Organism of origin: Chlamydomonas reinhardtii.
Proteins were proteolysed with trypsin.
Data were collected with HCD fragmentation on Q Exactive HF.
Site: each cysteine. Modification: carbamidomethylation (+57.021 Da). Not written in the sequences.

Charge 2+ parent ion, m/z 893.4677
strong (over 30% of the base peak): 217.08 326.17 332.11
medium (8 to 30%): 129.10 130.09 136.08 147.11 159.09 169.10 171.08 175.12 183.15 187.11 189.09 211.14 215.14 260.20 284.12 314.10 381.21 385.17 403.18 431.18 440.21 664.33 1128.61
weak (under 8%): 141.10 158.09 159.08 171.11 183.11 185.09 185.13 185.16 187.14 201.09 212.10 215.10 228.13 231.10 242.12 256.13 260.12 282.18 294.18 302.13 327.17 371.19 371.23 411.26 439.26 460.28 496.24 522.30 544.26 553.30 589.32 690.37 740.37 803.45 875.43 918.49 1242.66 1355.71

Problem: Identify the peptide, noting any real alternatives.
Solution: TDDVINPLDITEAELK
Estimated confidence: 99%

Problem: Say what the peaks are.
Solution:
  147.11 y1
  260.20 y2
  460.28 y4
  589.32 y5
  690.37 y6
  803.45 y7
  918.49 y8
  1128.61 y10
  1242.66 y11
  217.08 b2
  332.11 b3
  431.18 b4
  544.26 b5
  129.10 y1-H2O
  130.09 y1-NH3
  371.23 y3-H2O
  314.10 b3-H2O
  189.09 a2
  403.18 a4
  284.12 internal TEA-H2O
  302.13 internal TEA
  326.17 internal PLD
  439.26 internal PLDI
  440.21 internal NPLD

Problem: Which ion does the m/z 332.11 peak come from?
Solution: The ion b3 accounts for m/z 332.11: the first 3 residues (TDD), charge 1+.

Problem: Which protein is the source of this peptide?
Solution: UspA domain-containing protein (CHLRE_03g211521v5, A0A2K3DZW6), residues 22 to 37.

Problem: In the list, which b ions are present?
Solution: b2, b3, b4 and b5.